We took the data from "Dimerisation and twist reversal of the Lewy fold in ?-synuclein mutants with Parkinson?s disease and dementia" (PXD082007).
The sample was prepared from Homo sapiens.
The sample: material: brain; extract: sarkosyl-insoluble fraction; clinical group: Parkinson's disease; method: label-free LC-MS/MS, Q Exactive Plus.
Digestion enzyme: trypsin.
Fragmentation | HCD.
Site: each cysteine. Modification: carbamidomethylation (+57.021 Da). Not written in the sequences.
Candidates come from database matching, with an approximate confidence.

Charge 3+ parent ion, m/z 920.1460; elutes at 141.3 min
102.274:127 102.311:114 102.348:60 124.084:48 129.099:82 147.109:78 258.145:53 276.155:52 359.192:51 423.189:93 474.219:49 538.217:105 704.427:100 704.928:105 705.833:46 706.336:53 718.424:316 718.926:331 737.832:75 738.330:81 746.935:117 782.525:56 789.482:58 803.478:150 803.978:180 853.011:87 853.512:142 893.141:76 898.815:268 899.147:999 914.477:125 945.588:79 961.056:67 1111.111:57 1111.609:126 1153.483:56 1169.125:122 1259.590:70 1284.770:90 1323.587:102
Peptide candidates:
1. RGILTLKYPIEHGIITNWDDM[Oxidation]EK 0.90
Modified residues: oxidation on M21 | Theoretical neutral mass: 2757.4160 Da | Precursor error: +0.1 ppm | Explained intensity: 33% | Bonds covered: 7 of 22 | Neutral mass: 2757.416 Da
Matched peaks: y2-H2O+ at 258.145 | y2+ at 276.155 | y3-CH4SO+ at 359.192 | y3+ at 423.189 | y4-CH4SO+ at 474.219 | y4+ at 538.217 | y12-CH4SO++ at 705.833 | y12-CH4SO++ 13C at 706.336 | y12++ at 737.832 | y12++ 13C at 738.330 | b7+ at 782.525 | b15++ at 853.011 | b15++ 13C at 853.512 | precursor-CH4SO+++ at 898.815 | precursor-NH3+++ at 914.477 | b8+ at 945.588 | b19++ at 1111.111 | b19++ 13C at 1111.609 | b11+ at 1284.770